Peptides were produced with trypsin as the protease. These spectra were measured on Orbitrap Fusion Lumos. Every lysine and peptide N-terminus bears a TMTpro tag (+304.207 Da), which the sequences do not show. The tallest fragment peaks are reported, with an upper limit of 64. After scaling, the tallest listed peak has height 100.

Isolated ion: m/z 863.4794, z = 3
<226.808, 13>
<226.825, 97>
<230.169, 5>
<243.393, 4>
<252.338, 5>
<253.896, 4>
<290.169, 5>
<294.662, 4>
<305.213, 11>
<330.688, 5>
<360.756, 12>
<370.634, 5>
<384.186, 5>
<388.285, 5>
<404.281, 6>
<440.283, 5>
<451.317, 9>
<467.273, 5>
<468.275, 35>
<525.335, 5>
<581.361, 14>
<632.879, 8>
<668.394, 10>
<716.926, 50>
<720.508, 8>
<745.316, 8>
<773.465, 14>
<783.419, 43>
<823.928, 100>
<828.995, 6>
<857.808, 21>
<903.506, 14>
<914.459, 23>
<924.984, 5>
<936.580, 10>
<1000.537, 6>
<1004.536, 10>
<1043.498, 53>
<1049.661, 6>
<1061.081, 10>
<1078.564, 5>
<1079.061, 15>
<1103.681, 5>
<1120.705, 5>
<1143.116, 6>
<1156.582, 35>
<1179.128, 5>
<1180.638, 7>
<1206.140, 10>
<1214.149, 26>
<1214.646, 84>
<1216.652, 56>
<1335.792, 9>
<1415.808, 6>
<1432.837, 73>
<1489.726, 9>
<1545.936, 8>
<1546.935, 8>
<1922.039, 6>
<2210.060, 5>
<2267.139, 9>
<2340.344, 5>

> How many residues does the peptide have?
Its length is 18 residues.

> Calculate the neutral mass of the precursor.
2587.416 Da [(m/z − 1.00728) × 3].

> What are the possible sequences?
YLSDMELPAGSAISELRK, high

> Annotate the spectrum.
451.32 y1 +K; 720.51 y3 +LR; 360.76 y3++; 936.58 y5 +SE; 1049.66 y6 +I; 525.34 y6++; 1120.71 y7 +A; 632.88 y9++ +GS; 1335.79 y10 +A; 1432.84 y11 +P; 716.93 y11++; 1545.94 y12 +L; 773.47 y12++; 903.51 y14++ +ME; 1004.54 y16++ +SD; 1061.08 y17++ +L; 468.28 b1 +Y; 581.36 b2 +L; 668.39 b3 +S; 783.42 b4 +D; 914.46 b5 +M; 1043.50 b6 +E; 1156.58 b7 +L; 1103.68 y7-NH3; 1415.81 y11-NH3; 440.28 a1; 857.81 prec-NH3+++; 384.19 int(PAGSA); 305.21 intact tag; 1546.94 y12 iso1

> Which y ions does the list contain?
y1, y3, y5, y6, y7, y9, y10, y11, y12, y14, y16 and y17.

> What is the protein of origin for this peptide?
Geranyltranstransferase (yqiD, Q6MR95), residues 25 to 42.

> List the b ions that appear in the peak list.
b1, b2, b3, b4, b5, b6 and b7.

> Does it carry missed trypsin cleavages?
The sequence shows 1: after R17.